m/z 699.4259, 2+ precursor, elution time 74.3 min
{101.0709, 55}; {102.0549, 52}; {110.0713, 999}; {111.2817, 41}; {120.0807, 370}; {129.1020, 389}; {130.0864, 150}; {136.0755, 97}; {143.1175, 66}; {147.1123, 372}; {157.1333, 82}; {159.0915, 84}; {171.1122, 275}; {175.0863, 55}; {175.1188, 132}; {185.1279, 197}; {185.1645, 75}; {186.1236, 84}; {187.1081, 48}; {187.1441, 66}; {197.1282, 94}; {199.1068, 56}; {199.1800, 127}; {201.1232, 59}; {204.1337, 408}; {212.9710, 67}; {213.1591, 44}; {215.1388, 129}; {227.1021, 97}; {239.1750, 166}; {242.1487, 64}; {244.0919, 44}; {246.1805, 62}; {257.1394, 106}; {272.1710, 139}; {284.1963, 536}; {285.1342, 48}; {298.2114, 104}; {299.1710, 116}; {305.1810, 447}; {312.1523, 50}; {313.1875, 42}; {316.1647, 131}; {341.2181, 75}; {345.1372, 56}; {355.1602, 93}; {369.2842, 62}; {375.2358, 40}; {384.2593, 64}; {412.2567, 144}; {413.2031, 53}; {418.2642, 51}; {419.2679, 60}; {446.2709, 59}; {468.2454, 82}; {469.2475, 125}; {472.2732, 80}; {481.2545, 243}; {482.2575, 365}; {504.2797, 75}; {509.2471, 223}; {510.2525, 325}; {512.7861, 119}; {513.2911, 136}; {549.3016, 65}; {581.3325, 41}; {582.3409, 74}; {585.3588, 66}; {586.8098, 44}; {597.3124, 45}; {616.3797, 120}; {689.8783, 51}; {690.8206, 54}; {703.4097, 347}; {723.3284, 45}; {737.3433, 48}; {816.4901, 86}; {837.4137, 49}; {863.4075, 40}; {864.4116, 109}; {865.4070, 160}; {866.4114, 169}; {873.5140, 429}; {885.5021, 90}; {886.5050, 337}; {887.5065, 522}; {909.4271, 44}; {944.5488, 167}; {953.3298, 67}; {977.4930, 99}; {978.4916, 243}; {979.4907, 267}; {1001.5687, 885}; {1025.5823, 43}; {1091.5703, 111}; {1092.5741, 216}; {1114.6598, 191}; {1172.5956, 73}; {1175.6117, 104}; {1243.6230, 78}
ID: VAIIGAGISGLASIR (confidence 0.99)
Modifications: none; Chemical formula: C62H112N18O18; Theoretical neutral mass: 1396.8402 Da; Precursor mass error: -2.1 ppm; Explained intensity: 24%; Bond coverage: 11 of 14; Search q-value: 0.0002; Order not fixed by the main ion series: V1-A2, G10-L11, S13-I14
Assigned peaks: 143.1175 a2; 171.1122 b2; 175.1188 y1; 242.1487 internal IGA; 284.1963 b3; 298.2114 internal AII; 299.1710 internal IGAG; 375.2358 y3; 446.2709 y4; 616.3797 y6; 703.4097 y7; 816.4901 y8; 873.5140 y9; 944.5488 y10; 1001.5687 y11; 1114.6598 y12

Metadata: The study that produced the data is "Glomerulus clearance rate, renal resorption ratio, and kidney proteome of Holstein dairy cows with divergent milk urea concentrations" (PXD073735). This one is from Bos taurus. The sample: strain: German Holstein; material: kidney cortex and medulla; medium: total mixed ration, 15% crude protein. Proteins were digested with trypsin. These spectra were measured on Q Exactive HF.